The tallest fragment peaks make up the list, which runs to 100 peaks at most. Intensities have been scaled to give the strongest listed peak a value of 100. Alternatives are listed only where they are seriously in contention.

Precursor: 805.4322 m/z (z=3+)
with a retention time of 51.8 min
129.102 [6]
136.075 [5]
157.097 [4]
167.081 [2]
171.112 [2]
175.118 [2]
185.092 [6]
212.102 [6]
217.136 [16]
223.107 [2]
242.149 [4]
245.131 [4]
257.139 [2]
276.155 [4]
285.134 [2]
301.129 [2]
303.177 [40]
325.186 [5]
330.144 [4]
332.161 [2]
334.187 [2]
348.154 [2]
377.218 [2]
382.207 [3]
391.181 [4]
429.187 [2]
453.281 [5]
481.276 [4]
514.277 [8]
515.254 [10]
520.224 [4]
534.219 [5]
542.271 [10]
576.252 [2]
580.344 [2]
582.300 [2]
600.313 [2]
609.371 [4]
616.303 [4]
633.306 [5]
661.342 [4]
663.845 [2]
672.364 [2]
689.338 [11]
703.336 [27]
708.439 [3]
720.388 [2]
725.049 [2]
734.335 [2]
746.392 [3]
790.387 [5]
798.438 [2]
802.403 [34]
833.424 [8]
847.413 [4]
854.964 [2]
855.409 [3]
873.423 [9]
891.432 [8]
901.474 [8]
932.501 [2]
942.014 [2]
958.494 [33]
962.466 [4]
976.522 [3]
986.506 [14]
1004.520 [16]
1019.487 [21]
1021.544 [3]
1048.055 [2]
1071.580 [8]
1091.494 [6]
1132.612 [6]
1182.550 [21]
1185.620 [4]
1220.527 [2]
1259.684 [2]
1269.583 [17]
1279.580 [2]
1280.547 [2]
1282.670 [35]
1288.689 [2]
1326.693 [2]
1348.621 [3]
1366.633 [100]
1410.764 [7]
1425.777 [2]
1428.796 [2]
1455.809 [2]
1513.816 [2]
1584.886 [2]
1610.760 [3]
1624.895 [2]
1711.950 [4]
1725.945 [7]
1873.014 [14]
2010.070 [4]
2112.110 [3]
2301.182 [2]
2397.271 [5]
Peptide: IGAYHFTTIKPNLGVVSTPDQR
Reliability: 99%
Elemental formula: C109H172N30O32
Precursor mass error: -0.3 ppm
Share of listed intensity explained: 58%
Backbone bonds with an ion: 20 of 21
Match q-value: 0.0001
From protein: GTPase Obg (obg, Q99TK9)
Protein positions: 185-206
Organism: Staphylococcus aureus
Order not shown by the fragments: P19-D20
Fragment matches:
- y(1), 175.118
- y(2), 303.177
- y(4), 515.254
- y(5), 616.303
- y(6), 703.336
- y(7), 802.403
- y(8), 901.474
- y(9), 958.494
- y(10), 1071.580
- y(11), 1185.620
- y(12), 1282.670
- y(13), 1410.764
- y(15), 1624.895
- y(16), 1725.945
- y(17), 1873.014
- y(18), 2010.070
- y(19)+++, 725.049
- y(21), 2301.182
- b(2), 171.112
- b(3), 242.149
- b(5), 542.271
- b(6), 689.338
- b(7), 790.387
- b(8), 891.432
- b(9), 1004.520
- b(10), 1132.612
- b(12)++, 672.364
- b(14), 1513.816
- b(16), 1711.950
- b(20), 2112.110
- y(16)-NH3++, 854.964
- b(8)-H2O, 873.423
- b(9)-H2O, 986.506
- b(12)-NH3++, 663.845
- b(13)-NH3++, 720.388
- b(15)-NH3++, 798.438
- a(5), 514.277
- a(6), 661.342
- a(9), 976.522
- internal GV-CO, 129.102
- internal GV, 157.097
- internal PN, 212.102
- internal HF-CO, 257.139
- internal HF, 285.134
- internal YH, 301.129
- internal PNL, 325.186
- internal PNLG, 382.207
- internal GAYH, 429.187
- internal IKPN, 453.281
- internal PNLGV, 481.276
- internal PNLGVV, 580.344
- immonium Y, 136.075
Another precursor seems to contribute: MIPSYGESLIEDEK (2+, m/z 805.88): b(2) 245.131, y(2) 276.155, y(3) 391.181, y(4) 520.224, y(5) 633.306, y(6) 746.392, y(7) 833.424, y(8) 962.466, y(9) 1019.487, y(10) 1182.550, y(11) 1269.583, y(12) 1366.633

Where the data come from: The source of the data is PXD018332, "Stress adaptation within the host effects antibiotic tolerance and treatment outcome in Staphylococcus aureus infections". Organism(s): Staphylococcus aureus. Sample details: extract: insoluble protein fraction, trypsin digest. The peptides result from digestion with trypsin. Instrument: Q Exactive.